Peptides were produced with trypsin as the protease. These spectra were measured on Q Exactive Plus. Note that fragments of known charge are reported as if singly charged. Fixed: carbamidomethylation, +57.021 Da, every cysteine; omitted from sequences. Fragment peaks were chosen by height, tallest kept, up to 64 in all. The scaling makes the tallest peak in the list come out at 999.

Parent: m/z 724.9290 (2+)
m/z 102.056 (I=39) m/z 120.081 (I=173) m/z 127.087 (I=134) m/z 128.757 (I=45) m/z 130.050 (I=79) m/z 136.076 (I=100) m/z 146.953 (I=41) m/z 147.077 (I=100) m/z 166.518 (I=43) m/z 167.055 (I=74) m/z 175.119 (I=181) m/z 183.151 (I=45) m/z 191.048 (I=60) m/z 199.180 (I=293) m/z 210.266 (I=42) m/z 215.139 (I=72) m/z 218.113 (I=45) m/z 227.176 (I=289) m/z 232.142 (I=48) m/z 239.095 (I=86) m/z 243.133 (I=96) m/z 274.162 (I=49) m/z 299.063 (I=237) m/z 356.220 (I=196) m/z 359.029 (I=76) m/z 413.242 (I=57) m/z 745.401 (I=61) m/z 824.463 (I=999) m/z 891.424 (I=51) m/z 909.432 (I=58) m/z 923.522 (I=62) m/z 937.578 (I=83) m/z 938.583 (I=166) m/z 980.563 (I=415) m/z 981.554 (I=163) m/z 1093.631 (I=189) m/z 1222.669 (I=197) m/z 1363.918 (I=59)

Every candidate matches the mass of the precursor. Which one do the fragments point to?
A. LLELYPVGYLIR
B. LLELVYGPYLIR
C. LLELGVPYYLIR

Answer: C (LLELGVPYYLIR).

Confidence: 0.99
Matched peaks:
mz,ion
102.056,E immonium
136.076,Y immonium
175.119,y1
199.180,a2
215.139,internal LE-CO
227.176,b2
243.133,internal LE
356.220,b3
413.242,internal LELG
824.463,y6
923.522,y7
980.563,y8
1093.631,y9
1222.669,y10